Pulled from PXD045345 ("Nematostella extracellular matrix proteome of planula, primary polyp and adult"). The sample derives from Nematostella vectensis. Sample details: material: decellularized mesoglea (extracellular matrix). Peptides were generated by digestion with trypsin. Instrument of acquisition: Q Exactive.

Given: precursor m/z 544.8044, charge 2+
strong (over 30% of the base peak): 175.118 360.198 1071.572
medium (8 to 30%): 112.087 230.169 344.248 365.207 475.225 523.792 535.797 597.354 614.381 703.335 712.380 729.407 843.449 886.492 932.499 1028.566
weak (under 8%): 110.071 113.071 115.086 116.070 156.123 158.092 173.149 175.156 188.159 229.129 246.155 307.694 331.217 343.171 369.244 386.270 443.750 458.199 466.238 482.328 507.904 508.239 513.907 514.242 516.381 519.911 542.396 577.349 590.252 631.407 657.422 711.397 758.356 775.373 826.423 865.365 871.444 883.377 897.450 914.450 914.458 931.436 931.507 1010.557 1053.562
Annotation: 175.118 y1, 246.155 y2, 360.198 y3, 475.225 y4, 590.252 y5, 703.335 y6, 386.270 b1, 614.381 b3, 729.407 b4, 365.207 b4(2+), 843.449 b5, 158.092 y1-17, 229.129 y2-17, 343.171 y3-17, 458.199 y4-17, 482.328 b2-17, 597.354 b3-17, 711.397 b4-18, 712.380 b4-17, 826.423 b5-17, 535.797 p-18(2+), 112.087 immonium R-17, 230.169 intact tag
Proposed sequence: [TMT6plex]-RLDDNAR
Posterior probability: 99%
PTMs: a TMT 6/10/11-plex tag on the N-terminus | Share of listed intensity explained: 50% | Cleavages seen: 6 of 6 | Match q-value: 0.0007 | Protein match: Trypsin-containing gene product B (trypsinB, A0A1T4JH32) | Protein positions: 442-448 | Order taken from the database: none